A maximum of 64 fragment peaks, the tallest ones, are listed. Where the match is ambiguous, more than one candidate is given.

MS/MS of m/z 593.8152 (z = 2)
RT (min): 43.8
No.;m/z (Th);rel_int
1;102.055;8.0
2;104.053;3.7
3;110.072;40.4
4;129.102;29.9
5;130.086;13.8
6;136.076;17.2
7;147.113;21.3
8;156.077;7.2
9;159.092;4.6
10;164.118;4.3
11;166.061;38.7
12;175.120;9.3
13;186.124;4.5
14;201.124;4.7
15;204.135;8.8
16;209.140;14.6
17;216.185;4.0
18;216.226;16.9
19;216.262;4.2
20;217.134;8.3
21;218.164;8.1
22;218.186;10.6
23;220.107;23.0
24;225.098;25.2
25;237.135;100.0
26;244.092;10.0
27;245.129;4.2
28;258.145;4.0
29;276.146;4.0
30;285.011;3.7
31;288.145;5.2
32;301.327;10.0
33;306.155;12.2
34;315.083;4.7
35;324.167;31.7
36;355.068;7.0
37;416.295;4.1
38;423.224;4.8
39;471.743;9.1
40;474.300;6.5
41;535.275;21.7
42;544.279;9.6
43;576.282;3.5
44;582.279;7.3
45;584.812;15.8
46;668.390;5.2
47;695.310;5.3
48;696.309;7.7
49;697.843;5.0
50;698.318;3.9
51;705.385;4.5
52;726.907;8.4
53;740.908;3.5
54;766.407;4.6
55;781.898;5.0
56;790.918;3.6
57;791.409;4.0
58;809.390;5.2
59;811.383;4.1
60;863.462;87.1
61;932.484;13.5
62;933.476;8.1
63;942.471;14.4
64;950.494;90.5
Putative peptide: VHSPYEVSIR (0.99)
Elemental formula: C53H83N15O16 | Mass error: +1.4 ppm | Protein's organism: Mus musculus
Ions assigned:
102.055 → imm(E)
110.072 → imm(H)
136.076 → imm(Y)
175.120 → y1
201.124 → internal SI
209.140 → a2
225.098 → internal HS
237.135 → b2
306.155 → b3-H2O
324.167 → b3
474.300 → y4
535.275 → y9-H2O²⁺
544.279 → y9²⁺
584.812 → precursor-H2O²⁺
695.310 → b6-H2O
766.407 → y6
863.462 → y7
932.484 → y8-H2O
933.476 → y8-NH3
950.494 → y8

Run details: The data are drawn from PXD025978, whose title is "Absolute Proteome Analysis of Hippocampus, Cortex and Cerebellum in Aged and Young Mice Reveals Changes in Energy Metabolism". The sample was prepared from Mus musculus. Experimental condition: strain: C57BL/10J; extract: SDS lysate, MED FASP LysC and trypsin digest. The enzyme used for digestion was trypsin. Acquired on Q Exactive HF with HCD.